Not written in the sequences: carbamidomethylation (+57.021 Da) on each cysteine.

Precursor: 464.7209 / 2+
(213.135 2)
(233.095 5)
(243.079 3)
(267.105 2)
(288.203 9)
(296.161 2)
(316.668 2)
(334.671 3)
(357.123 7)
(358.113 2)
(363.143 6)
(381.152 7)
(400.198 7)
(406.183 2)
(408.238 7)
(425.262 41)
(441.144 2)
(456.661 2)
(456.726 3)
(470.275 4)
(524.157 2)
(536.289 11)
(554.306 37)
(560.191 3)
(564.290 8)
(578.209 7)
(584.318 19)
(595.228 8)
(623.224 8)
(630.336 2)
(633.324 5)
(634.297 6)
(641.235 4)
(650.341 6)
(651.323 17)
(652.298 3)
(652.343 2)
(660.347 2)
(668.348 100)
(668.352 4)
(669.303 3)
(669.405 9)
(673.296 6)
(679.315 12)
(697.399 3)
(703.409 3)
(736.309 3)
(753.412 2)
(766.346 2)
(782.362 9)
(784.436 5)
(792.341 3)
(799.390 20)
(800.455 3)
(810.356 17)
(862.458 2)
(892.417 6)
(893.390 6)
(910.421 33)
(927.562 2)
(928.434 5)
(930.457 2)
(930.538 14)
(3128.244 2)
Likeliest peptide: EMNEHIR
P(correct): 99%
Alternatives: none
Mods: none | Molecular formula: C37H61N13O13S | Monoisotopic mass: 927.4233 Da | Error: +4.3 ppm | Intensity explained: 55% | Bond coverage: 5 of 6 | Observed mass: 927.427 Da | Residues whose order the peaks leave open: I6-R7
Interpreted peaks: 233.095 (a_2), 243.079 (b_2-H2O), 288.203 (y_2), 357.123 (b_3-H2O), 363.143 (internal NEH-H2O), 381.152 (internal NEH), 400.198 (y_6 2+), 408.238 (y_3-NH3), 425.262 (y_3), 554.306 (y_4), 623.224 (b_5-H2O), 641.235 (b_5), 650.341 (y_5-H2O), 651.323 (y_5-NH3), 668.348 (y_5), 736.309 (b_6-H2O), 782.362 (y_6-NH3), 799.390 (y_6), 928.434 (p)

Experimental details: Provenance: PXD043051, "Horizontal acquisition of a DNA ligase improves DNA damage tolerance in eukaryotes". The specimen is from Adineta vaga. Soluble protein extraction by Dounce lysis, dialysis, FASP tryptic digestion, nanoUHPLC (C18 25 cm) on timsTOF Pro (Bruker) nanoLC-MS/MS. Sample details: material: whole animal soluble protein extract. Digestion was done with trypsin. The mass spectrometer was timsTOF Pro.